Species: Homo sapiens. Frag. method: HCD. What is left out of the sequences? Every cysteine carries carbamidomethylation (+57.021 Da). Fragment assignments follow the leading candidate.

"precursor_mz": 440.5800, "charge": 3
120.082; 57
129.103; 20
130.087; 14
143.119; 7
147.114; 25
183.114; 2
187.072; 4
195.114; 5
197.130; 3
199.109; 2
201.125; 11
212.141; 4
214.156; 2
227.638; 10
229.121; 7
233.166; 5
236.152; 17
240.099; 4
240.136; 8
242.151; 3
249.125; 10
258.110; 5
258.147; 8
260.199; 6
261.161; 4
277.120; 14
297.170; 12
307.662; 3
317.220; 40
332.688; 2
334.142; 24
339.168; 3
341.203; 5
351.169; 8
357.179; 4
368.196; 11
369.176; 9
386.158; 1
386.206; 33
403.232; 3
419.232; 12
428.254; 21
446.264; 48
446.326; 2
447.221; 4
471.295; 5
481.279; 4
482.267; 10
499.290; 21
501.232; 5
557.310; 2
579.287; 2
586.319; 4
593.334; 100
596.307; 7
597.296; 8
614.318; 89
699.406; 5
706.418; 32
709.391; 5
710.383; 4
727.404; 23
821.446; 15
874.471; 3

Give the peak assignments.
147.114 -> y1 | 260.199 -> y2 | 317.220 -> y3 | 446.264 -> y4 | 593.334 -> y5 | 297.170 -> y5++ | 706.418 -> y6 | 821.446 -> y7 | 258.147 -> b2 | 386.206 -> b3 | 499.290 -> b4 | 614.318 -> b5 | 307.662 -> b5++ | 727.404 -> b6 | 874.471 -> b7 | 129.103 -> y1-H2O | 130.087 -> y1-NH3 | 428.254 -> y4-H2O | 240.136 -> b2-H2O | 368.196 -> b3-H2O | 369.176 -> b3-NH3 | 481.279 -> b4-H2O | 482.267 -> b4-NH3 | 596.307 -> b5-H2O | 597.296 -> b5-NH3 | 709.391 -> b6-H2O | 710.383 -> b6-NH3 | 471.295 -> a4 | 699.406 -> a6 | 187.072 -> int EG | 201.125 -> int ID-CO | 214.156 -> int QI-CO | 229.121 -> int ID | 233.166 -> int IF-CO | 240.099 -> int EQ-H2O | 242.151 -> int QI | 249.125 -> int FE-CO | 258.110 -> int EQ | 261.161 -> int IF | 277.120 -> int FE | 334.142 -> int FEG | 357.179 -> int QID | 120.082 -> Imm-F

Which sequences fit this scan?
#1 KEQIDIFEGIK 0.99

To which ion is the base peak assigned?
The ion at m/z 593.334 is y5, corresponding to the last 5 residues (FEGIK), charge 1+.